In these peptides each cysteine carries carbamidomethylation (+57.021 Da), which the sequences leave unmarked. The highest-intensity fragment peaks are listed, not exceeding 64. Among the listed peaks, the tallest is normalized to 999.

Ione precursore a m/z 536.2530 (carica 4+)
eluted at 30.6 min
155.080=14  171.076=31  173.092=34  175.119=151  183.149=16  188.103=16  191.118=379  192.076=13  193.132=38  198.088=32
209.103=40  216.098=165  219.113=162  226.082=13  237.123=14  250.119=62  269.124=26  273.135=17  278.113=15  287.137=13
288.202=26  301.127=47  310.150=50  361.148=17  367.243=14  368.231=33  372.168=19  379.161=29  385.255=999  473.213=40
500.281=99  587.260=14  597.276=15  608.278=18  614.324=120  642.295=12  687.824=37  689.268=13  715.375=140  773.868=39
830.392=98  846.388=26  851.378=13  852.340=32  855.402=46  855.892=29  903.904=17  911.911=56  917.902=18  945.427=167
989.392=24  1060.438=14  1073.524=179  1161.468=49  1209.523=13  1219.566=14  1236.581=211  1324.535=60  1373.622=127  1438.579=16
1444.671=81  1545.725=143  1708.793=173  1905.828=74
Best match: FATNYTAHYKDDTNDPLR
Match confidence: high, 99%
Other candidates: none
Monoisotopic mass: 2140.9814 Da | Error: +0.7 ppm | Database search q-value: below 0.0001 | From protein: Adenosine deaminase domain-containing protein (SMACR_07113, A0A8S8ZWW9) | Position in protein: 356-373 | Species: Sordaria macrospora | Neutral mass: 2140.983 Da | Residues the ladder does not order: F1-A2
Fragment assignments:
155.080=14 [int(AT-H2O)]  171.076=31 [?]  173.092=34 [int(AT)]  175.119=151 [y1]  183.149=16 [?]  188.103=16 [int(TN-CO)]  191.118=379 [a2]  192.076=13 [?]  193.132=38 [y3++]  198.088=32 [int(TN-H2O)]
209.103=40 [int(AH)]  216.098=165 [int(TN)]  219.113=162 [b2]  226.082=13 [?]  237.123=14 [?]  250.119=62 [int(NY-CO)]  269.124=26 [int(ATN-H2O)]  273.135=17 [int(HY-CO)]  278.113=15 [int(NY)]  287.137=13 [int(ATN)]
288.202=26 [y2]  301.127=47 [int(HY)]  310.150=50 [int(TAH)]  361.148=17 [int(TNY-H2O)]  367.243=14 [y3-H2O]  368.231=33 [y3-NH3]  372.168=19 [int(AHY)]  379.161=29 [int(TNY)]  385.255=999 [y3]  473.213=40 [y8++]
500.281=99 [y4]  587.260=14 [?]  597.276=15 [b5]  608.278=18 [y15+++]  614.324=120 [y5]  642.295=12 [?]  687.824=37 [?]  689.268=13 [?]  715.375=140 [y6]  773.868=39 [?]
830.392=98 [y7]  846.388=26 [y14-NH3++]  851.378=13 [?]  852.340=32 [?]  855.402=46 [?]  855.892=29 [?]  903.904=17 [?]  911.911=56 [y15++]  917.902=18 [?]  945.427=167 [y8]
989.392=24 [?]  1060.438=14 [?]  1073.524=179 [y9]  1161.468=49 [?]  1209.523=13 [?]  1219.566=14 [y10-NH3]  1236.581=211 [y10]  1324.535=60 [?]  1373.622=127 [y11]  1438.579=16 [?]
1444.671=81 [y12]  1545.725=143 [y13]  1708.793=173 [y14]  1905.828=74 [?]

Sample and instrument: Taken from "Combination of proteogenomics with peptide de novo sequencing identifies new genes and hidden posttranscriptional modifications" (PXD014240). Origin (species): Sordaria macrospora. Sample details: strain: R19027 (wild type); genotype: wild type; genome: PRJNA391581; material: mycelium; time: 7 days; medium: BMM liquid medium; method: trypsin digestion, pH 8. The protease here was trypsin.